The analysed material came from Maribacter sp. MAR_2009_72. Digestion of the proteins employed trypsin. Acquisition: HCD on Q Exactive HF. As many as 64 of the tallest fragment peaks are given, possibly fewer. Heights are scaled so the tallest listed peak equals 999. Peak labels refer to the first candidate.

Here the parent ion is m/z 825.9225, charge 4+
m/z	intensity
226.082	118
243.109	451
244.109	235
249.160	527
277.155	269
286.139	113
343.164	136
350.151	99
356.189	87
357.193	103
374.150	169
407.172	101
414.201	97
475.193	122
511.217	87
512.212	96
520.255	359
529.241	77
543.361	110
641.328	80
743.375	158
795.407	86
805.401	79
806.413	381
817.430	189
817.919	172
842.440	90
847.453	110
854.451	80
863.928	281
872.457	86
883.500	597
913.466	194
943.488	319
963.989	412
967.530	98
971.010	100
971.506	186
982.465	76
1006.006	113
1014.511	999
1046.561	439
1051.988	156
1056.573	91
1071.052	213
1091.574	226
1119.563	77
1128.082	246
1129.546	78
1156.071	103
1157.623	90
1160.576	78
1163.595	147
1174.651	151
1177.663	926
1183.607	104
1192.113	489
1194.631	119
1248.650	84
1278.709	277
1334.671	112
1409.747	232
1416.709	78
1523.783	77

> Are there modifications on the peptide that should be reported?
No, none to report.

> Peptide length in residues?
30 residues long.

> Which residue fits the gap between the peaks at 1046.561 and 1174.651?
The gap equals 128.090 and corresponds to lysine (K), which has a residue mass of 128.095.

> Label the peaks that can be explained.
y5: 543.361
y8 +PNE: 883.500
y9 +Y: 1046.561
y10 +K: 1174.651
y14++: 806.413
y15++ +D: 863.928
y16++ +V: 913.466
y17++ +T: 963.989
y18++ +T: 1014.511
y19++ +I: 1071.052
y20++ +N: 1128.082
y21++ +A: 1163.595
y22++ +G: 1192.113
y23++ +I: 1248.650
y25++ +GD: 1334.671
b2 +IY: 277.155
b4 +WG: 520.255
b11: 1160.576
y10-NH3: 1157.623
y18-NH3++: 1006.006
a2: 249.160
GAN internal: 243.109
WG internal: 244.109
IGD internal: 286.139
GIGD internal: 343.164
YW internal: 350.151
WGI internal: 357.193
YWG internal: 407.172

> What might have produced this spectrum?
IYWGIGDIGANITTVDGENHKYPNEGVIVR 99%

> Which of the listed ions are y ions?
y5, y8, y9, y10, y14, y15, y16, y17, y18, y19, y20, y21, y22, y23 and y25.

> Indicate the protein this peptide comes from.
Putative membrane-bound dehydrogenase domain-containing protein (SAMN05192540_0112, A0A1H4J3W6, Maribacter dokdonensis), residues 242 to 271.

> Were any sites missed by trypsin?
Total missed: 1 (after K21).

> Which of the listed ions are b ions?
b2, b4 and b11.